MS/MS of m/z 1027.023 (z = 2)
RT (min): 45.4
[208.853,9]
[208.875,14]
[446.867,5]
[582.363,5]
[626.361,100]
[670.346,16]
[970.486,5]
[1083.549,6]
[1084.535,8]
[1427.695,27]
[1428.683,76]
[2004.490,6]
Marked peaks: 626.361 -> y6, 970.486 -> y10, 1083.549 -> b9, 1427.695 -> b13
Hits:
#1 [+42.0106]-TFPIVDRPDTGADPSAPVR - 60%
#2 other - 40%
Precursor neutral mass: 2052.031 Da

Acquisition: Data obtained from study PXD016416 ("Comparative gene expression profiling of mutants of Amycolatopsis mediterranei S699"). Material from Amycolatopsis mediterranei S699 was analysed. The proteins were cleaved with trypsin. The experiment used Q Exactive as its mass spectrometer.